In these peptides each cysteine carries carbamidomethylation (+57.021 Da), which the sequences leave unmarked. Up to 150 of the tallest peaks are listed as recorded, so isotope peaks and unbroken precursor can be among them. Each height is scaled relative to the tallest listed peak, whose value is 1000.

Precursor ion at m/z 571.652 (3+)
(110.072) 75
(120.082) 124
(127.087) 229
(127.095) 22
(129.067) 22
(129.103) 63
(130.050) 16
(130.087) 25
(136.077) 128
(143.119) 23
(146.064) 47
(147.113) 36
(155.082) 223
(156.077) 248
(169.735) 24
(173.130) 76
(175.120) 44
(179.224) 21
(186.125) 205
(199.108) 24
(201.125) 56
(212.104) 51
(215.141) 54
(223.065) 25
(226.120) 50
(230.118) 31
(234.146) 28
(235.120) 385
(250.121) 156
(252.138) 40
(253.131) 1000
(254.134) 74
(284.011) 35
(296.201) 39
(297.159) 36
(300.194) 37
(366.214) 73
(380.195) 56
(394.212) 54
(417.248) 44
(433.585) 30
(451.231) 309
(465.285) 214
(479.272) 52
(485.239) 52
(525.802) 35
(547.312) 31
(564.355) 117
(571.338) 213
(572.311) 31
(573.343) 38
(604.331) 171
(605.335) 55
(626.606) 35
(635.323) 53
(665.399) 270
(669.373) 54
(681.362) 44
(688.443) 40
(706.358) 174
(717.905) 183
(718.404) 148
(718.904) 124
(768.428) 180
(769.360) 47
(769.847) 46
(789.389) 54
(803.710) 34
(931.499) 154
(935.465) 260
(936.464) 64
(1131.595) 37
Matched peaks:
* 156.077 = y1
* 253.131 = y2
* 366.214 = y3
* 465.285 = y4
* 564.355 = y5
* 665.399 = y6
* 155.082 = b2
* 252.138 = b3
* 380.195 = b5
* 451.231 = b6
* 635.323 = b8
* 706.358 = b9
* 935.465 = b11
* 235.120 = y2-H2O
* 789.389 = b10-H2O
* 1131.595 = b13-H2O
* 127.087 = a2
* 129.067 = internal GA
* 173.130 = internal TV-CO
* 201.125 = internal TV
* 215.141 = internal IT
* 226.120 = internal PGA
* 297.159 = internal PGAA
* 300.194 = internal TVV
* 394.212 = internal PPGAA
* 485.239 = internal PSATQ
* 110.072 = H immonium
* 254.134 = y2 13C
* 936.464 = b11 13C
Hits:
* GPPGAAPSATQITVVLPH	0.99
Molecular formula: C77H125N21O23; Matched intensity: 60%; Bond coverage: 13 of 17; Source protein: LLGL scribble cell polarity complex component 2 (LLGL2, Q6P1M3); Protein positions: 121-138; Taxon: Homo sapiens; Measured neutral mass: 1711.934 Da; Order not shown by the fragments: G1-P2, G4-A5, P7-S8, T10-Q11

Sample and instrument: The material is from Homo sapiens. Which fragmentation method? HCD.